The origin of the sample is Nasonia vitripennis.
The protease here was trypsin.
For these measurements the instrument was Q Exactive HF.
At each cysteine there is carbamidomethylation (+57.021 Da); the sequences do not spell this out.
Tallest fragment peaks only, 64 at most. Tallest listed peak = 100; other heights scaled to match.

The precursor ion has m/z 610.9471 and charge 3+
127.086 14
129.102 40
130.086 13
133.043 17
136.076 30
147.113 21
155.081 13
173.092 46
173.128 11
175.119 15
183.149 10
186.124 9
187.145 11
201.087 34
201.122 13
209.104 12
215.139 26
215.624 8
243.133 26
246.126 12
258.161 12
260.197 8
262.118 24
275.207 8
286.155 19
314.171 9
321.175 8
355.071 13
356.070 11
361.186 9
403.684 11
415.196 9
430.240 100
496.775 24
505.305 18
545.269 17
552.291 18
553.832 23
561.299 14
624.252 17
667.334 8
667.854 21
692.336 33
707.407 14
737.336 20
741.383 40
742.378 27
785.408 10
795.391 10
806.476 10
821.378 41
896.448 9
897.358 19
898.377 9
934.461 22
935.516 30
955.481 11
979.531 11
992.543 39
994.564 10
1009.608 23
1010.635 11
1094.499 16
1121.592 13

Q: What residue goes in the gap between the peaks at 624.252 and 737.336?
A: Between the peaks lies a gap of 113.084, matching leucine or isoleucine (L/I), for which the residue mass is 113.084.

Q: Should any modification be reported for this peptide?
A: Negative.

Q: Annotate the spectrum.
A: {"C(cam) immonium": 133.043, "y1": 175.119, "b2": 209.104, "y4++": 215.624, "y4": 430.240, "y5": 545.269, "b6": 624.252, "y6": 692.336, "b7": 737.336, "y7": 821.378, "b8": 897.358, "y8": 934.461, "y9": 1094.499}

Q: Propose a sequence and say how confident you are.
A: AHPGTCICIEFDPTGR (prob. 0.99)

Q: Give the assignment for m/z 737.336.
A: You are looking at b7 at m/z 737.336, which corresponds to the first 7 residues (AHPGTCI), charge 1+.

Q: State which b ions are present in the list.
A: b2, b6, b7 and b8.